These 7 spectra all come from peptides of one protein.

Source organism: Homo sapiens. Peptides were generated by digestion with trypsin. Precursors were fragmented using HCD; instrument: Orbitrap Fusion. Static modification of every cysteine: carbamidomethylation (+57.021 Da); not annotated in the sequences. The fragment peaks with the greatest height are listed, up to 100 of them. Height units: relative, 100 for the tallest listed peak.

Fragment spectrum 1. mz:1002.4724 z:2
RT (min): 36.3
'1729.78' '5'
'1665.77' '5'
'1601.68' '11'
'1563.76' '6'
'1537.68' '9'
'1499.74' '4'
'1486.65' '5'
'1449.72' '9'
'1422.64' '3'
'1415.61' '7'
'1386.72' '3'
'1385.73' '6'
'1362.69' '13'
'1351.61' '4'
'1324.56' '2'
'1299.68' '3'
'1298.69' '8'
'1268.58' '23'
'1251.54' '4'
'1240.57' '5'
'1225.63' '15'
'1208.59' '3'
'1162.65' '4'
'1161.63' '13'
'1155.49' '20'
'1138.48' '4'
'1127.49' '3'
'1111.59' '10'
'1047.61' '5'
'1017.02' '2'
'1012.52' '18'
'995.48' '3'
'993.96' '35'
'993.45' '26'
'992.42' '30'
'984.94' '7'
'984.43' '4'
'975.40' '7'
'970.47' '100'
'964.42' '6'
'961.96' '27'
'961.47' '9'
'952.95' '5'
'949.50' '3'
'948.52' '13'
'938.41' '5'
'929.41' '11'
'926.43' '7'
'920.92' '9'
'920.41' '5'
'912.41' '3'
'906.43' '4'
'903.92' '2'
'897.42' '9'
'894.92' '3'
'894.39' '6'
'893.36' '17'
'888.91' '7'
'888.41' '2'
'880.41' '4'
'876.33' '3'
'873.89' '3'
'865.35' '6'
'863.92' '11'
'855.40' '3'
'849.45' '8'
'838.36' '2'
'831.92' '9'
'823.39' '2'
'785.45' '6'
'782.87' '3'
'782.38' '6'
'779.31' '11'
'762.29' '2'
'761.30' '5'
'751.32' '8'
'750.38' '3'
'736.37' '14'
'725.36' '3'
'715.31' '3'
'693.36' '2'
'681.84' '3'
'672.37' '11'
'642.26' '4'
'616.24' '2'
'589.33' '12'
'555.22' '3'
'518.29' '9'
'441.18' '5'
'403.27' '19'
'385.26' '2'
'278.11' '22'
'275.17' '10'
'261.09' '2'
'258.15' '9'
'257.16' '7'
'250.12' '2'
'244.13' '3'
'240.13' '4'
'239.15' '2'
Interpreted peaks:
ion	m/z
y_2 +QK	275.17
y_3 +K	403.27
y_4 +D	518.29
y_5 +A	589.33
y_6 +M[Oxidation]	736.37
y_7 +I	849.45
y_8 +Y	1012.52
y_9 +V	1111.59
y_10 +N	1225.63
y_11 +H	1362.69
y_11^2	681.84
y_12 +S	1449.72
y_12^2	725.36
y_13 +N	1563.76
y_13^2	782.38
y_14^2 +Y	863.92
b_2 +YN	278.11
b_3 +Y	441.18
b_4 +N	555.22
b_5 +S	642.26
b_6 +H	779.31
b_7 +N	893.36
b_8 +V	992.42
b_9 +Y	1155.49
b_10 +I	1268.58
b_11 +M[Oxidation]	1415.61
b_12 +A	1486.65
b_13 +D	1601.68
b_14 +K	1729.78
b_15^2 +Q	929.41
y_2-H2O	257.16
y_2-NH3	258.15
y_3-H2O	385.26
y_6-CH4SO	672.37
y_7-CH4SO	785.45
y_8-CH4SO	948.52
y_8-NH3	995.48
y_10-CH4SO	1161.63
y_10-NH3	1208.59
y_11-CH4SO	1298.69
y_12-CH4SO^2	693.36
y_13-CH4SO^2	750.38
y_14-CH4SO^2	831.92
y_14-NH3^2	855.40
b_2-NH3	261.09
b_6-H2O	761.30
b_6-NH3	762.29
b_7-NH3	876.33
b_8-NH3	975.40
b_10-NH3	1251.54
b_11-CH4SO	1351.61
b_12-CH4SO	1422.64
b_13-CH4SO	1537.68
b_14-CH4SO	1665.77
b_15-H2O^2	920.41
a_2	250.12
a_6	751.32
a_9	1127.49
a_10	1240.57
p-CH4SO^2	970.47
p-H2O^2	993.45
p-NH3^2	993.96
internal-DK	244.13
Proposed sequence: YNYNSHNVYIM[Oxidation]ADKQK
Match probability: 0.99

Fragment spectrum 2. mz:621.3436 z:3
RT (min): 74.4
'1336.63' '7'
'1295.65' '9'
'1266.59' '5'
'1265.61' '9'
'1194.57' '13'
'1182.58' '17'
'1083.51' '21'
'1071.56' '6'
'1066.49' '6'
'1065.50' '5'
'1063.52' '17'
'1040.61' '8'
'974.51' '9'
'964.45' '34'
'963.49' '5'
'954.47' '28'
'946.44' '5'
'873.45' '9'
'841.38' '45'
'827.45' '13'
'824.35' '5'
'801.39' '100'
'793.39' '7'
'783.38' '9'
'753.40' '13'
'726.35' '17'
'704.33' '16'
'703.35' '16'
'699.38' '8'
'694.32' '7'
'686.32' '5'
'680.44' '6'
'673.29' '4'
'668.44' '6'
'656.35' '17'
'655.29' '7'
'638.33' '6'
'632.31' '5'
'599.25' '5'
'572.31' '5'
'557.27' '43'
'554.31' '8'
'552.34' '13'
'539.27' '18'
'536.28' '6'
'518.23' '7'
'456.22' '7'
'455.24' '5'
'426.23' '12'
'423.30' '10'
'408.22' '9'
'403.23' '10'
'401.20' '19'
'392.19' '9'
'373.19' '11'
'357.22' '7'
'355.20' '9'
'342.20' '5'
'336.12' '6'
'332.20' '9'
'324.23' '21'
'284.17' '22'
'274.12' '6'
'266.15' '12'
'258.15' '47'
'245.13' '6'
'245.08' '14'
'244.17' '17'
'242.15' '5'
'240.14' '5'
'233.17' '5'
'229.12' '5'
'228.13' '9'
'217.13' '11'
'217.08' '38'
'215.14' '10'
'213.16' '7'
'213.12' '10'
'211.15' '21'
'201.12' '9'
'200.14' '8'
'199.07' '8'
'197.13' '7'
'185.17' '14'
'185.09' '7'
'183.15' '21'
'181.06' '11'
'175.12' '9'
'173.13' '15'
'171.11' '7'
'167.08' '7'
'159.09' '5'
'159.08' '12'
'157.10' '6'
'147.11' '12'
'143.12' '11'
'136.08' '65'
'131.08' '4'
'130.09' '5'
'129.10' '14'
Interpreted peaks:
ion	m/z
y_1 +K	147.11
y_2 +H	284.17
y_4 +NG	455.24
y_5 +V	554.31
y_7 +GD	726.35
y_8 +D	841.38
y_9 +L	954.47
y_10 +E	1083.51
y_11 +V	1182.58
y_12 +L	1295.65
y_14^2 +PI	753.40
b_2 +TG	159.08
b_3 +V	258.15
b_4 +V	357.22
b_7 +PIL	680.44
y_1-H2O	129.10
y_1-NH3	130.09
y_8-NH3	824.35
y_10-H2O	1065.50
y_10-NH3	1066.49
b_3-H2O	240.14
a_2	131.08
internal-PIL	324.23
internal-LVE	342.20
internal-VPIL	423.30
internal-PILVE	552.34
Proposed sequence: TGVVPILVELDGDVNGHK
Match probability: 0.99

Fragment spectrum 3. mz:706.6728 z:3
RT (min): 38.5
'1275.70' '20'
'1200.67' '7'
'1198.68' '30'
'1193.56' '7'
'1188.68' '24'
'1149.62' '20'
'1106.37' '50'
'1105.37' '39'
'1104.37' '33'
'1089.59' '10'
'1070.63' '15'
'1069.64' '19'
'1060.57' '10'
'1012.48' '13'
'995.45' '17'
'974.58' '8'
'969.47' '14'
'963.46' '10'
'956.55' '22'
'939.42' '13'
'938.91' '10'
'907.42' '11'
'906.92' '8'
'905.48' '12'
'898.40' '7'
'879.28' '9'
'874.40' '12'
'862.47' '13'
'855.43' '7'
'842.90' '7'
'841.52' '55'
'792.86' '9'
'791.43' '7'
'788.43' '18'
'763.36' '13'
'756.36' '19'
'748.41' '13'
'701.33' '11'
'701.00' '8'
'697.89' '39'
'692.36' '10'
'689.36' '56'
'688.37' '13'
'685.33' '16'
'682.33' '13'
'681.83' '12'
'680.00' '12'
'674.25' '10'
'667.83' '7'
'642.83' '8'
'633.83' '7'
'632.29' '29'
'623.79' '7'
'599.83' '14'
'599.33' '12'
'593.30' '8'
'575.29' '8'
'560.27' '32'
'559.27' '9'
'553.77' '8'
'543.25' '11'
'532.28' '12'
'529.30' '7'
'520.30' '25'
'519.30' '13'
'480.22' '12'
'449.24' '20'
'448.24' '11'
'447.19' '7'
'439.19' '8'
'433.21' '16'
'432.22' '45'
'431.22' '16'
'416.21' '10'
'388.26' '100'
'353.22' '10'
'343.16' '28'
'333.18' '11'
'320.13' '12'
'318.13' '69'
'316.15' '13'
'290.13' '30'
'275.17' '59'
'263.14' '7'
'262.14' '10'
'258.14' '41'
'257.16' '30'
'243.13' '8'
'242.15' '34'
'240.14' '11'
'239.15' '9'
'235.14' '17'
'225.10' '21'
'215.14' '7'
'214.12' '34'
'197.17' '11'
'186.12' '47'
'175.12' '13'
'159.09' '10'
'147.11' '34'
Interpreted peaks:
ion	m/z
y_1 +K	147.11
y_2 +D	262.14
y_3 +A	333.18
y_4 +M[Oxidation]	480.22
y_5 +I	593.30
y_6 +Y	756.36
y_7 +V	855.43
y_8 +N	969.47
y_9^2 +H	553.77
y_10 +S	1193.56
y_13^2 +NYN	792.86
y_14^2 +Y	874.40
y_15^2 +E	938.91
y_16^2 +L	995.45
b_8	1012.48
b_10^2 +HN	632.29
b_11^2 +V	681.83
b_12^2 +Y	763.36
y_3-NH3	316.15
y_4-CH4SO	416.21
y_5-CH4SO	529.30
y_6-CH4SO	692.36
y_7-CH4SO	791.43
y_8-CH4SO	905.48
y_15-CH4SO^2	906.92
y_16-CH4SO^2	963.46
b_3-H2O	353.22
p-CH4SO^3	685.33
p-NH3^3	701.00
b_11^2 13C	682.33
p-NH3^3 13C	701.33
y_15-CH4SO^2 13C	907.42
y_15^2 13C	939.42
Proposed sequence: KLEYNYNSHNVYIM[Oxidation]ADK
Match probability: 0.99

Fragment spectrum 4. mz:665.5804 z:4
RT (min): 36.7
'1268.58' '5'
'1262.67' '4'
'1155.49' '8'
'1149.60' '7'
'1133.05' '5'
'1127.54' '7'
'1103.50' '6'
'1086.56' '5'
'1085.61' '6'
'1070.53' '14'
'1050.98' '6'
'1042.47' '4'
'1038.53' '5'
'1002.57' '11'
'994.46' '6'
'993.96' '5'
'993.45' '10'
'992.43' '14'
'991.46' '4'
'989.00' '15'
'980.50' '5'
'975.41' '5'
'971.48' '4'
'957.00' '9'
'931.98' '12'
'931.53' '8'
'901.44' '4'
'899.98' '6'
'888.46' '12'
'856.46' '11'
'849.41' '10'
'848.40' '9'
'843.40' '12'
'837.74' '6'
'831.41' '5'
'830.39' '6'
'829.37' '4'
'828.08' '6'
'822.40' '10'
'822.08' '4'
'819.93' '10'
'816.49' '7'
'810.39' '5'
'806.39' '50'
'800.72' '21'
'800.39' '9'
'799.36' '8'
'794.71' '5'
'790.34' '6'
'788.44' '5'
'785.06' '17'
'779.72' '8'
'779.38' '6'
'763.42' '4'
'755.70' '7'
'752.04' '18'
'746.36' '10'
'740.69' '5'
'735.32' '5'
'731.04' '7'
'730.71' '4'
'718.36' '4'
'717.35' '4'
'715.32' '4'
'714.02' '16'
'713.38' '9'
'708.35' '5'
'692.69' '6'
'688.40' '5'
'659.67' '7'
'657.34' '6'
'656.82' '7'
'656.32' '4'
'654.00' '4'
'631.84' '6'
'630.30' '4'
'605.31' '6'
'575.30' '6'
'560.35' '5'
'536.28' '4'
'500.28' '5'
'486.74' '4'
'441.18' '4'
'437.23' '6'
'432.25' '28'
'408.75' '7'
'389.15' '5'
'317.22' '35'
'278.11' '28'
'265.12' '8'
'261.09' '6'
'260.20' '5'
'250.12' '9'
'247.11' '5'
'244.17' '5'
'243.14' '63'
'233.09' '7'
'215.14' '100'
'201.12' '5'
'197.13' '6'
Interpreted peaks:
ion	m/z
y_2 +IK	260.20
y_3 +G	317.22
y_4 +N[Deamidated]	432.25
y_5 +K	560.35
y_6 +Q	688.40
y_7 +K	816.49
y_7^2	408.75
y_8 +D	931.53
y_9 +A	1002.57
y_10 +M[Oxidation]	1149.60
y_10^2	575.30
y_11 +I	1262.67
y_11^2	631.84
y_12^2 +Y	713.38
y_14^2 +NV	819.93
y_15^2 +H	888.46
y_16^2 +S	931.98
y_17^2 +N	989.00
y_17^3	659.67
y_18^2 +Y	1070.53
y_18^3	714.02
y_19^2 +N	1127.54
y_19^3	752.04
y_20^3 +Y	806.39
y_21^3 +E	849.41
b_2 +LE	243.14
b_13^2	829.37
y_10-CH4SO	1085.61
y_15-CH4SO^2	856.46
y_16-CH4SO^2	899.98
y_17-CH4SO^2	957.00
y_17-NH3^2	980.50
y_18-CH4SO^2	1038.53
a_2	215.14
internal-YN-CO	250.12
internal-YN	278.11
internal-YNY	441.18
internal-DKQK	500.28
Proposed sequence: LEYNYNSHNVYIM[Oxidation]ADKQKN[Deamidated]GIK
Match probability: 0.99

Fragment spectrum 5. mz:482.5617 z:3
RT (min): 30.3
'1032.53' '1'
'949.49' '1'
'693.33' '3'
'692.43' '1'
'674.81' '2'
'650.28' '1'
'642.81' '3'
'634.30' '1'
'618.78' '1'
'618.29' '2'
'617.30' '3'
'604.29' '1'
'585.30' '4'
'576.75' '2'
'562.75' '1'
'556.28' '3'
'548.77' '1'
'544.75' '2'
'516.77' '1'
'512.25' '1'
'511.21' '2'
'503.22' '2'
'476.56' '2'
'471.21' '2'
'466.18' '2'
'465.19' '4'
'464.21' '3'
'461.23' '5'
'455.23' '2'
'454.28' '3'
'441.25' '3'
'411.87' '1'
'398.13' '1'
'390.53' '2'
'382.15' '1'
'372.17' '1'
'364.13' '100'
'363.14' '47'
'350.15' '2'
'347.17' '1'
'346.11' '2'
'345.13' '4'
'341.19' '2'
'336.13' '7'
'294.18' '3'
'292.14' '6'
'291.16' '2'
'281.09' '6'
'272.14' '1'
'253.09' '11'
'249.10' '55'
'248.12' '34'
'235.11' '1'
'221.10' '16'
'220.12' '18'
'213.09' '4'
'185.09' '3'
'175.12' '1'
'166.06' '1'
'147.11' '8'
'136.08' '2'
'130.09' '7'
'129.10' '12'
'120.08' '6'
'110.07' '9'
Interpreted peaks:
ion	m/z
y_1 +K	147.11
y_2 +F	294.18
y_3 +F	441.25
y_4 +D	556.28
y_5 +H	693.33
y_5^2	347.17
y_7 +KQ	949.49
y_8^2 +M[Oxidation]	548.77
y_9^2 +H	617.30
y_9^3	411.87
y_10^2 +D	674.81
b_2 +PD	213.09
b_3 +H	350.15
b_4^2 +M[Oxidation]	249.10
b_8^2	503.22
b_9^2 +F	576.75
b_10^2 +F	650.28
y_1-H2O	129.10
y_1-NH3	130.09
y_8-CH4SO	1032.53
y_8-CH4SO^2	516.77
y_9-CH4SO^2	585.30
y_10-CH4SO^2	642.81
a_2	185.09
p-CH4SO^3	461.23
p-H2O^3	476.56
H immonium	110.07
F immonium	120.08
Proposed sequence: PDHM[Oxidation]KQHDFFK
Match probability: 0.99

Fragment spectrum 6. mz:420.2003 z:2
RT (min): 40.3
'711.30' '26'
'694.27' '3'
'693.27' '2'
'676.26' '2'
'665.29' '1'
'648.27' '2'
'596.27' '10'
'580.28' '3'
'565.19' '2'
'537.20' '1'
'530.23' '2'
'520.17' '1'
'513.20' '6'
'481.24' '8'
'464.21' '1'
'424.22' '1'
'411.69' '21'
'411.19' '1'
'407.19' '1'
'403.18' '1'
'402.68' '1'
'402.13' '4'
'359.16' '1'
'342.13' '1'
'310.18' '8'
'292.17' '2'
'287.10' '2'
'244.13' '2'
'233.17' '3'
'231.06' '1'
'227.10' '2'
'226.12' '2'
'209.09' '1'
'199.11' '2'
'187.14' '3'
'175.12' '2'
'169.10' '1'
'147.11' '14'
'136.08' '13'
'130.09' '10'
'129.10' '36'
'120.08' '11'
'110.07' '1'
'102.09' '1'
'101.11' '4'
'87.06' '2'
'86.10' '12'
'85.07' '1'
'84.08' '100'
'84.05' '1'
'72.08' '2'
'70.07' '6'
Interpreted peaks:
ion	m/z
y_1 +K	147.11
y_2 +Y	310.18
y_3 +N	424.22
y_4 +G	481.24
y_5 +D	596.27
y_6 +D	711.30
b_2 +KD	244.13
b_3 +D	359.16
b_5 +GN	530.23
y_1-H2O	129.10
y_1-NH3	130.09
y_2-H2O	292.17
y_3-NH3	407.19
y_4-NH3	464.21
y_6-NH3	694.27
b_2-H2O	226.12
b_2-NH3	227.10
b_3-NH3	342.13
b_5-NH3	513.20
b_6-NH3	676.26
a_1	101.11
p-H2O^2	411.19
p-NH3^2	411.69
internal-DD	231.06
internal-DGN	287.10
internal-DDGN	402.13
K-NH3 immonium	84.08
N immonium	87.06
Y immonium	136.08
Proposed sequence: KDDGNYK
Match probability: 0.99

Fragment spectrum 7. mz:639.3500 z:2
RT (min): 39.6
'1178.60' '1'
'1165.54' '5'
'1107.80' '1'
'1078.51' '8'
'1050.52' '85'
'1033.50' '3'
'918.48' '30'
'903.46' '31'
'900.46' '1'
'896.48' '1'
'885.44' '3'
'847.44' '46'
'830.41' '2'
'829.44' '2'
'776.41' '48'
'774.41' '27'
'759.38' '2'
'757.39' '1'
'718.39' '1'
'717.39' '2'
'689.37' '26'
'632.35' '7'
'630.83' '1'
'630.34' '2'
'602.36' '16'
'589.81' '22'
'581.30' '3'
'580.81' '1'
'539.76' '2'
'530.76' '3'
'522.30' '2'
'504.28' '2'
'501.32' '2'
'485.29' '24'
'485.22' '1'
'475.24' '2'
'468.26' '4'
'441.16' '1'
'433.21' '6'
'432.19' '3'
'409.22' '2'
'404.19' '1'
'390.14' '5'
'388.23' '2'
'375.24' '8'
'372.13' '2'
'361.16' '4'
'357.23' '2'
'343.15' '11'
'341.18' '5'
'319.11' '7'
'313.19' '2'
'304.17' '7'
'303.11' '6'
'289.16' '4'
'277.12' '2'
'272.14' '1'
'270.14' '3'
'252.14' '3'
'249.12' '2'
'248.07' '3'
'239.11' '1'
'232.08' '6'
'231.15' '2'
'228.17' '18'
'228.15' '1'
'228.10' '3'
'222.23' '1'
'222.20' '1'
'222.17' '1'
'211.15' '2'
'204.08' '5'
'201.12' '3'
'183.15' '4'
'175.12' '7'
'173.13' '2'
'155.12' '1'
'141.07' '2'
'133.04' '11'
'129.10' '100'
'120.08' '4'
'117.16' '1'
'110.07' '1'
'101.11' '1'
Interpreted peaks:
ion	m/z
y_1 +R	175.12
y_2 +N	289.16
y_3 +V	388.23
y_4 +L	501.32
y_5 +T	602.36
y_6 +D	717.39
y_7 +G	774.41
y_8 +E	903.46
y_9 +F	1050.52
y_10^2 +K	589.81
b_2 +VK	228.17
b_3 +F	375.24
b_4 +E	504.28
y_2-NH3	272.14
y_8-H2O	885.44
y_9-NH3	1033.50
y_10-H2O^2	580.81
y_10-NH3^2	581.30
b_2-NH3	211.15
b_3-H2O	357.23
p-H2O^2	630.34
K immonium	101.11
F immonium	120.08
Proposed sequence: VKFEGDTLVNR
Match probability: 0.99

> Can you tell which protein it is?
Green fluorescent protein (GFP, P42212, Aequorea victoria).

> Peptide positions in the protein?
TGVVPILVELDGDVNGHK (9-26), PDHMKQHDFFK (75-85), KDDGNYK (101-107), VKFEGDTLVNR (112-122), KLEYNYNSHNVYIMADK (140-156), LEYNYNSHNVYIMADKQKNGIK (141-162), YNYNSHNVYIMADKQK (143-158).

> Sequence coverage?
Out of 238 residues, 70; that is 29%.